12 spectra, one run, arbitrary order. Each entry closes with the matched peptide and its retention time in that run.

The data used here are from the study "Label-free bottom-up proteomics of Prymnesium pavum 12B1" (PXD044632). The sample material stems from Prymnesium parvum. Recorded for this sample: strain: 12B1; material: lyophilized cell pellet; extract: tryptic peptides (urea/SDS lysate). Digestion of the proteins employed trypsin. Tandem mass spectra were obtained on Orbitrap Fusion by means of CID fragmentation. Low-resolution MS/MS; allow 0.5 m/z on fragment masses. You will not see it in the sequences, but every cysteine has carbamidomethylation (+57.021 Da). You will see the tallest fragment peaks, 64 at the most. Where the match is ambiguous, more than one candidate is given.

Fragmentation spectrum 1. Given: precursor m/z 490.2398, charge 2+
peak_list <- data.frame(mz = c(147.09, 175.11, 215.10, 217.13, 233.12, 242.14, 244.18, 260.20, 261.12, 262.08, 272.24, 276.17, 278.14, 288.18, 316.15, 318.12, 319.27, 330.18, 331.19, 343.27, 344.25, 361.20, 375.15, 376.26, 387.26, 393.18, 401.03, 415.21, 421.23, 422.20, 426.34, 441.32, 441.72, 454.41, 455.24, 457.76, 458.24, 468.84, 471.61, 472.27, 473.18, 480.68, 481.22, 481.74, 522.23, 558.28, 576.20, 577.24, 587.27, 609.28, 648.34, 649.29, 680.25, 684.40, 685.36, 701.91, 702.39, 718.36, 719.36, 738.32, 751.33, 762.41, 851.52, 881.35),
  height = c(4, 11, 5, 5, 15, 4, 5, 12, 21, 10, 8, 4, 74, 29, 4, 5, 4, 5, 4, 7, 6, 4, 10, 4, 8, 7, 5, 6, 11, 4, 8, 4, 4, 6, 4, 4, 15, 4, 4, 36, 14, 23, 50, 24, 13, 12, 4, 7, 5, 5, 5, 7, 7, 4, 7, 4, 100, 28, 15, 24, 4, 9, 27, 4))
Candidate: KLTDEDMK
Certainty: very high, 99%
Alternatives: n/a
Ions assigned: 702.39 = b6 | 278.14 = y2 | 481.22 = p-H2O^2 | 851.52 = y7 | 738.32 = y6 | 261.12 = y2-NH3 | 458.24 = b4 | 522.23 = y4 | 260.20 = y2-H2O | 375.15 = y3-H2O | 426.34 = y7^2 | 343.27 = b3 | 393.18 = y3 | 685.36 = b6-NH3 | 587.27 = b5 | 147.09 = y1 | 684.40 = b6-H2O | 441.32 = b4-NH3 | 242.14 = b2
Recorded at 14.5 min

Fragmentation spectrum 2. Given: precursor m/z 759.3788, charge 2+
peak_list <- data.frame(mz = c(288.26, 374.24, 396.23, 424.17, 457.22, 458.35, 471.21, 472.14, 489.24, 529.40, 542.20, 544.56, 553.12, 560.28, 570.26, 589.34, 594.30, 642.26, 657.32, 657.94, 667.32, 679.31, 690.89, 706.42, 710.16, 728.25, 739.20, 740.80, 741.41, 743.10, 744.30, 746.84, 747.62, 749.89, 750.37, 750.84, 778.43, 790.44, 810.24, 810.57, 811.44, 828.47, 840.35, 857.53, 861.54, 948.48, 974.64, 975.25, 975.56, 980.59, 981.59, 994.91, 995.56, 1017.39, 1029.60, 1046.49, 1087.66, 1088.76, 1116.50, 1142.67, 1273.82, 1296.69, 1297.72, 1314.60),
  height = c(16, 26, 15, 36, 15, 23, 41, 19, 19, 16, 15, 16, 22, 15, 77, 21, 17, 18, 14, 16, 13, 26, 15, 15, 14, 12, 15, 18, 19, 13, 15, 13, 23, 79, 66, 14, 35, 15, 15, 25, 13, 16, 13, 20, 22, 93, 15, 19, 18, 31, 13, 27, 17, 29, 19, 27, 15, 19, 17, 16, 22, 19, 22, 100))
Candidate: DINNLSAETWAVKG
Certainty: very high, 99%
Alternatives: n/a
Ions assigned: 1314.60 = b12 | 948.48 = y9 | 749.89 = p-H2O^2 | 570.26 = b5 | 374.24 = y4 | 861.54 = y8 | 857.53 = b8 | 1296.69 = b12-H2O | 1116.50 = a10 | 790.44 = y7 | 457.22 = b4 | 560.28 = y5 | 657.32 = b6 | 840.35 = b8-NH3 | 728.25 = b7
Recorded at 86.6 min

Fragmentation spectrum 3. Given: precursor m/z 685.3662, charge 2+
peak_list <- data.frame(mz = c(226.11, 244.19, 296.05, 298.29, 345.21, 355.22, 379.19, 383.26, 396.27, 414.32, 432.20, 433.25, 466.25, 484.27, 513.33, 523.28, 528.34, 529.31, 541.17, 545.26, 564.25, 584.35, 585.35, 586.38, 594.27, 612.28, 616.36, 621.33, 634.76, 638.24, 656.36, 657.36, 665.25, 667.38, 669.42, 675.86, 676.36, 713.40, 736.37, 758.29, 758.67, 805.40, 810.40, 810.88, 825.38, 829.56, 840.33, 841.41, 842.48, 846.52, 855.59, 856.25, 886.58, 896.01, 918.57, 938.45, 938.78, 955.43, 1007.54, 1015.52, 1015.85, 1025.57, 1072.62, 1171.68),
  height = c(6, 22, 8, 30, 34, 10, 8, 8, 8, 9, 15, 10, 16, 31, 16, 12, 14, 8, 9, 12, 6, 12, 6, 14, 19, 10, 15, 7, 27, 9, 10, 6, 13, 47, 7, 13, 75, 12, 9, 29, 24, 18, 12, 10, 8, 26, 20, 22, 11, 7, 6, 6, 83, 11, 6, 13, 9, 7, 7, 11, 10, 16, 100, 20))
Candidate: TPVGEGAAAAISTPK
Certainty: very high, 99%
Alternatives: n/a
Ions assigned: 1072.62 = y12 | 886.58 = y10 | 676.36 = p-H2O^2 | 345.21 = y3 | 484.27 = b5 | 298.29 = b3 | 829.56 = y9 | 244.19 = y2 | 1171.68 = y13 | 594.27 = b7-H2O | 513.33 = a6 | 1025.57 = b12 | 466.25 = b5-H2O | 616.36 = y6 | 432.20 = y4 | 528.34 = y5-NH3 | 586.38 = y13^2 | 938.45 = b11 | 523.28 = b6-H2O | 545.26 = y5 | 584.35 = a7 | 1015.52 = y11 | 612.28 = b7 | 355.22 = b4 | 541.17 = b6 | 736.37 = b9-H2O | 825.38 = b10 | 669.42 = y7-H2O | 1007.54 = b12-H2O | 226.11 = y2-H2O
Recorded at 52.9 min

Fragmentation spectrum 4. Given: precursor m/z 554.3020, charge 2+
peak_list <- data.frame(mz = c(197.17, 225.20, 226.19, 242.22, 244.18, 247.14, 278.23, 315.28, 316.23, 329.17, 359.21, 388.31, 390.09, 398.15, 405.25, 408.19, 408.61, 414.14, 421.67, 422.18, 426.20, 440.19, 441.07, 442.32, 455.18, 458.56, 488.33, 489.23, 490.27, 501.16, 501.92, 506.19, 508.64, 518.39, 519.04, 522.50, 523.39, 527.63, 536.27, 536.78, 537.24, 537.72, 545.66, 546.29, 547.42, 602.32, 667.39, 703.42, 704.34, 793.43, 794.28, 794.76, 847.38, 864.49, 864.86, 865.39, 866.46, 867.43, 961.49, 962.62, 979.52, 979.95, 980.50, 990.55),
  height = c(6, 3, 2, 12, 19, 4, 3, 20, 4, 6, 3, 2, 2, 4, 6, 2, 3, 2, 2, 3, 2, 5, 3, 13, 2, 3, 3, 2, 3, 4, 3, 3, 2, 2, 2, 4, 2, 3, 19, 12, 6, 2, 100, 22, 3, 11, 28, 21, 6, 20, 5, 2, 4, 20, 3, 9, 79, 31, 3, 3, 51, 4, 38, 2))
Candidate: KLYTTGEAPK
Certainty: very high, 99%
Alternatives: n/a
Ions assigned: 545.66 = p-H2O^2 | 866.46 = y8 | 979.52 = y9 | 867.43 = y8+i | 703.42 = y7 | 864.49 = b8 | 315.28 = y3 | 793.43 = b7 | 244.18 = y2 | 242.22 = b2 | 602.32 = y6 | 704.34 = y7+i | 405.25 = b3 | 794.28 = b7+i | 847.38 = b8-NH3 | 490.27 = y9^2 | 225.20 = b2-NH3 | 488.33 = b4-H2O | 426.20 = y4-H2O | 388.31 = b3-NH3
Recorded at 19.2 min

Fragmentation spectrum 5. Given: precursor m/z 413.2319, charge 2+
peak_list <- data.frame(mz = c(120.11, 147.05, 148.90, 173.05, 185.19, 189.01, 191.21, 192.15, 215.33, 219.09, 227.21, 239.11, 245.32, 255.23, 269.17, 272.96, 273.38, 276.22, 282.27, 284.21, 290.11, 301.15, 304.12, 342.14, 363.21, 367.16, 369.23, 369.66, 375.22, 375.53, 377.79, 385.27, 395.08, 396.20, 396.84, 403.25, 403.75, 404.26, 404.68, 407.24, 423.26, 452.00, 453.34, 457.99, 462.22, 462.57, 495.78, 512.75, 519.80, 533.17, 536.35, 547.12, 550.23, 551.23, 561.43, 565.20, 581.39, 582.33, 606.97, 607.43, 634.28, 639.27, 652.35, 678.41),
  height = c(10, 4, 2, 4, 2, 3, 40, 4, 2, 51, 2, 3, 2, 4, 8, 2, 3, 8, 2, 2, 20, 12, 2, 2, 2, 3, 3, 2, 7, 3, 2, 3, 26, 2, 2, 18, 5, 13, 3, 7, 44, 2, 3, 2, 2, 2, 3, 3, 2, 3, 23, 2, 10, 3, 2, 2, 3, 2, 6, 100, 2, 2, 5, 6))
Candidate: FAALFTR
Certainty: very high, 99%
Alternatives: n/a
Ions assigned: 607.43 = y5 | 219.09 = b2 | 423.26 = y3 | 191.21 = a2 | 536.35 = y4 | 290.11 = b3 | 403.25 = b4 | 550.23 = b5 | 276.22 = y2 | 375.22 = a4 | 678.41 = y6 | 385.27 = b4-H2O | 551.23 = b5+i
Recorded at 72.0 min

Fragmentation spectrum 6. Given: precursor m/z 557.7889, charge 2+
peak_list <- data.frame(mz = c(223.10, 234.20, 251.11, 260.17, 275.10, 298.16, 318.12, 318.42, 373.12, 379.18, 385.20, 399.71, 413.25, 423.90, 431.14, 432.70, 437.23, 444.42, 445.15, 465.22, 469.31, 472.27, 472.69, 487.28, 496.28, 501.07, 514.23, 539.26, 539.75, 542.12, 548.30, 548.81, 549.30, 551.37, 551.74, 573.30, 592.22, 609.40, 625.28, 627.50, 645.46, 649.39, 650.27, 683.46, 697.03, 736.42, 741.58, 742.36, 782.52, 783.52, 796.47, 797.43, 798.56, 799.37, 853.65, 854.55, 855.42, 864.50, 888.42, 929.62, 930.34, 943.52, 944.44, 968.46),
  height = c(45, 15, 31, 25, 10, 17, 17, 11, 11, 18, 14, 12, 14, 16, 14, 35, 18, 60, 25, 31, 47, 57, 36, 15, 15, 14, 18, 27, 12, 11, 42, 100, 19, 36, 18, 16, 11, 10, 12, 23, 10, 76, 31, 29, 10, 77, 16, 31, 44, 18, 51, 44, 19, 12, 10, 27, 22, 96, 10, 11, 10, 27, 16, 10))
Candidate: SYQYEAILK
Certainty: very high, 99%
Alternatives: n/a
Ions assigned: 548.81 = p-H2O^2 | 864.50 = y7 | 736.42 = y6 | 444.42 = y4 | 223.10 = a2 | 432.70 = y7^2 | 251.11 = b2 | 742.36 = b6 | 260.17 = y2 | 514.23 = a4 or y8^2 | 379.18 = b3 | 573.30 = y5 | 968.46 = b8
Recorded at 70.5 min

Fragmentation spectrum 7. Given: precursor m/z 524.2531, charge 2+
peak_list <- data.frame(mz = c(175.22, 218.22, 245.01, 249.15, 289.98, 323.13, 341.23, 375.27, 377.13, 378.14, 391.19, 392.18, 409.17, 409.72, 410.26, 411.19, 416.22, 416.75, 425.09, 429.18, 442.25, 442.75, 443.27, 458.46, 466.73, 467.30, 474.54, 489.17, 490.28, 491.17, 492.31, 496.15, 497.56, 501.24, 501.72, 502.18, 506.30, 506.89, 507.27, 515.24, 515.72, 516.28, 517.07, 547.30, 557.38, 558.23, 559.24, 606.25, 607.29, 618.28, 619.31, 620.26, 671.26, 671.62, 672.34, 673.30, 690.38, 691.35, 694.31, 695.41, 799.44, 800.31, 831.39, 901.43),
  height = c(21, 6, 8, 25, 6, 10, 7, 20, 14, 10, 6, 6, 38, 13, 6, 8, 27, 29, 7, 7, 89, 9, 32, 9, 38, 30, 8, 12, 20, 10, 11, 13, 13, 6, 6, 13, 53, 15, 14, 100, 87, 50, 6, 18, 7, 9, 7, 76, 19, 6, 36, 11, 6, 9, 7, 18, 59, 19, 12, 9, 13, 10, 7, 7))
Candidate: DNKAEDLSR
Certainty: very high, 99%
Alternatives: n/a
Ions assigned: 515.24 = p-H2O^2 | 690.38 = y6 | 466.73 = y8^2 | 619.31 = y5 | 175.22 = y1 | 490.28 = y4 | 375.27 = y3 | 691.35 = y6+i | 673.30 = b6 | 409.72 = y7^2 | 620.26 = y5+i | 558.23 = b5 | 411.19 = b4-H2O | 341.23 = b3-NH3 | 672.34 = y6-H2O | 429.18 = b4
Recorded at 13.7 min

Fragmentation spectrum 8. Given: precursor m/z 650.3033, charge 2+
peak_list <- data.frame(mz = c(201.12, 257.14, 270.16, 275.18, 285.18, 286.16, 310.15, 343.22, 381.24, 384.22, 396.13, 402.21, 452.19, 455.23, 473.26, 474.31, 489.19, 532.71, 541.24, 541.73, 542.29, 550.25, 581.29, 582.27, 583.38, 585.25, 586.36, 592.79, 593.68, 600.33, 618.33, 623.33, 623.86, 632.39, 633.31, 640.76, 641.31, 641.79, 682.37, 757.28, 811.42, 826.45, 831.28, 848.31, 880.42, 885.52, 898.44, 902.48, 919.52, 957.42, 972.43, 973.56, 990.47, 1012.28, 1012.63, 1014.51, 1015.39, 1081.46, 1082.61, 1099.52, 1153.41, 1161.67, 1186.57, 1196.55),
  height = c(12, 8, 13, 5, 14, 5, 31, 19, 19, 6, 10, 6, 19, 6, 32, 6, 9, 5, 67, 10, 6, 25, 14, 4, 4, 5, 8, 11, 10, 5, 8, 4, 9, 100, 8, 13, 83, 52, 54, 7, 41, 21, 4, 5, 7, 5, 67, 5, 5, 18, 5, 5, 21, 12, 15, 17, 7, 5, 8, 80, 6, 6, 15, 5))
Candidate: LSSNSETEAAYK
Certainty: very high, 99%
Alternatives: n/a
Ions assigned: 641.31 = p-H2O^2 | 1099.52 = y10 | 898.44 = y8 | 541.24 = y10-H2O^2 | 682.37 = y6 | 811.42 = y7 | 310.15 = y2 | 550.25 = y10^2 | 990.47 = b10 | 452.19 = y4 | 381.24 = y3 | 1012.63 = y9 | 1186.57 = y11 | 581.29 = y5 | 270.16 = b3-H2O | 201.12 = b2 | 489.19 = b5 | 618.33 = b6 | 880.42 = y8-H2O | 402.21 = b4 | 384.22 = b4-H2O | 1153.41 = b11 | 848.31 = b8 | 919.52 = b9 | 1081.46 = y10-H2O | 600.33 = b6-H2O | 902.48 = b9-NH3 | 972.43 = b10-H2O | 831.28 = b8-NH3 | 582.27 = y5+i
Recorded at 27.9 min

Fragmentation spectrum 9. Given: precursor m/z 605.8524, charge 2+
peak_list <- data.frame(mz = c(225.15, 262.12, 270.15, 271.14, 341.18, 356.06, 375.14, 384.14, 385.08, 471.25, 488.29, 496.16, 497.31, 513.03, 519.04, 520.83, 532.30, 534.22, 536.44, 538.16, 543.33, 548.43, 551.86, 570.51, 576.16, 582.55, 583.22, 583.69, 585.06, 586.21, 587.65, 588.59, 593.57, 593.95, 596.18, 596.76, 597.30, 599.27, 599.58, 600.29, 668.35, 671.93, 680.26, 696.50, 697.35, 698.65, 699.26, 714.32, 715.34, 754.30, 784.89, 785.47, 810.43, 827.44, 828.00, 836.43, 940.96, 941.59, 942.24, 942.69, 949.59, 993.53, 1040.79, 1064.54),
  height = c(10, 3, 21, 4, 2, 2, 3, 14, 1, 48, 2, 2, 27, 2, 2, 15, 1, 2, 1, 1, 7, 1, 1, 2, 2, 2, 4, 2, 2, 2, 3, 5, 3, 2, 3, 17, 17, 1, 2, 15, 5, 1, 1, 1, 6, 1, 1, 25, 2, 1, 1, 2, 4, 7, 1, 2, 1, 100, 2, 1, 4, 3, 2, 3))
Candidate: GLVPENLLIDK
Certainty: very high, 99%
Alternatives: n/a
Ions assigned: 941.59 = y8 | 471.25 = y8^2 | 270.15 = b3 | 596.76 = p-H2O^2 | 520.83 = y9^2 | 827.44 = y7-NH3 | 697.35 = y6-H2O | 949.59 = b9 | 262.12 = y2 | 375.14 = y3 | 1064.54 = b10 | 836.43 = b8 | 488.29 = y4
Recorded at 91.9 min

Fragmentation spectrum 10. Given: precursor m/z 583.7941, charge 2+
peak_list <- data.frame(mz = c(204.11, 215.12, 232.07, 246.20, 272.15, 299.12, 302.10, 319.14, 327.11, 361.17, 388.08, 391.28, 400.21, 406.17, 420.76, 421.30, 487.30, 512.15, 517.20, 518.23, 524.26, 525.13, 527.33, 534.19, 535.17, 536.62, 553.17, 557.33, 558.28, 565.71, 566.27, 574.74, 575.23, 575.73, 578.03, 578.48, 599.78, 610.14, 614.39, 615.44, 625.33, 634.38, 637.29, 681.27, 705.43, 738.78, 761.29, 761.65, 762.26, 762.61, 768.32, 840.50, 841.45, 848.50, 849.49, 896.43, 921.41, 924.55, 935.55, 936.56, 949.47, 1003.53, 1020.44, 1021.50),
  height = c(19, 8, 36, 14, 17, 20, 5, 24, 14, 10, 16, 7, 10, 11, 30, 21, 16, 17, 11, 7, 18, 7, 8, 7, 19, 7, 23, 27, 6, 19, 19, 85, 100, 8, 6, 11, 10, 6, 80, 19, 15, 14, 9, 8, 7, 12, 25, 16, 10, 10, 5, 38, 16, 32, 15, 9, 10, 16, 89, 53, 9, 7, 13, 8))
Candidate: CASSFGPTLVK
Certainty: very high, 99%
Alternatives: n/a
Ions assigned: 575.23 = p-H2O^2 | 935.55 = y9 | 614.39 = y6 | 936.56 = y9+i | 232.07 = b2 | 848.50 = y8 | 557.33 = y5 | 319.14 = b3 | 553.17 = b5 | 535.17 = b5-H2O | 615.44 = y6+i | 204.11 = a2 | 388.08 = b4-H2O | 849.49 = y8+i | 246.20 = y2 | 1020.44 = b10 | 406.17 = b4 | 921.41 = b9 | 1021.50 = b10+i | 610.14 = b6 | 558.28 = y5+i | 302.10 = b3-NH3
Recorded at 59.4 min

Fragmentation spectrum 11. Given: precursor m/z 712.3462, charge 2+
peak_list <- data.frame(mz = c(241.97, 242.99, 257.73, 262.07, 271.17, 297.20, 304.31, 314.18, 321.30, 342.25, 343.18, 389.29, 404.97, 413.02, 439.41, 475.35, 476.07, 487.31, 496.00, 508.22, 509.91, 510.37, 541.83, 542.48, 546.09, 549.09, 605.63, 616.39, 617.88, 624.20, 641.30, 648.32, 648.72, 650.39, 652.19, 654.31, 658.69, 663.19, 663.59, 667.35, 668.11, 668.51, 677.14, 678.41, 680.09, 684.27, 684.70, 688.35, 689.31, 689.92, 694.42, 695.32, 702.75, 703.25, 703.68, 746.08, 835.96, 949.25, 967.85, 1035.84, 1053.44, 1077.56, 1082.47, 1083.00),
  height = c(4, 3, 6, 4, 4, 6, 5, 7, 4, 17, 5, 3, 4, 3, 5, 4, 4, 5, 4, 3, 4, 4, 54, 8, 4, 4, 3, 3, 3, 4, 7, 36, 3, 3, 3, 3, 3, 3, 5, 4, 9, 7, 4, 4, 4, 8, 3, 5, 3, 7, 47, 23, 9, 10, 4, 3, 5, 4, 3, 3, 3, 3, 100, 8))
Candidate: AAAGAPPEAAAAGGEGR
Certainty: very high, 99%
Alternatives: n/a
Ions assigned: 1082.47 = y12 | 541.83 = y12^2 | 342.25 = b5 | 703.25 = p-H2O^2 | 668.11 = y16-H2O^2 | 314.18 = a5 | 688.35 = y8 | 439.41 = b6 | 271.17 = b4 | 475.35 = y5
Recorded at 29.9 min

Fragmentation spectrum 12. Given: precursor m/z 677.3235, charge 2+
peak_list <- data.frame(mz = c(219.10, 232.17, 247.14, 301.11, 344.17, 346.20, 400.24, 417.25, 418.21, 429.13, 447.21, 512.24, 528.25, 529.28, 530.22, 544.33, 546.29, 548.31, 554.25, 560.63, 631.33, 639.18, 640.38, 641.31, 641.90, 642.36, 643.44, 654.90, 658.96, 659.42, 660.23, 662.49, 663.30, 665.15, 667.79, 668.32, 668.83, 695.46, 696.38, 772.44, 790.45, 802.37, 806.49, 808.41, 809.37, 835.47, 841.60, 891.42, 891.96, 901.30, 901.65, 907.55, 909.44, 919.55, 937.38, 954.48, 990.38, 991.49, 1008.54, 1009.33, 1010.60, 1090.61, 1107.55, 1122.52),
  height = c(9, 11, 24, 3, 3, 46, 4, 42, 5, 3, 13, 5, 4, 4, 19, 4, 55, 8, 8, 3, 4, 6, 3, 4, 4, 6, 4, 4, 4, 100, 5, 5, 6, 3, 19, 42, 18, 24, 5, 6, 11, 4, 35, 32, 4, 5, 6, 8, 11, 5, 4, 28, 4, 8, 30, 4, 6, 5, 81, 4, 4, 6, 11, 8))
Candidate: DMVTTFLEANGR
Certainty: very high, 99%
Alternatives: n/a
Ions assigned: 659.42 = y6 | 1008.54 = y9 | 546.29 = y5 | 346.20 = y3 or b3 | 417.25 = y4 | 668.32 = p-H2O^2 | 806.49 = y7 | 808.41 = b7 | 937.38 = b8 | 907.55 = y8 | 247.14 = b2 | 695.46 = b6 | 530.22 = b5-H2O | 447.21 = b4 | 790.45 = b7-H2O | 1107.55 = y10 | 232.17 = y2 | 219.10 = a2 | 1122.52 = b10 | 919.55 = b8-H2O | 548.31 = b5 | 642.36 = y6-NH3 | 1090.61 = y10-NH3 | 418.21 = y4+i | 660.23 = y6+i | 696.38 = b6+i | 641.31 = y6-H2O | 909.44 = a8 | 809.37 = b7+i | 400.24 = y4-NH3 | 528.25 = y5-H2O | 429.13 = b4-H2O
Recorded at 104.4 min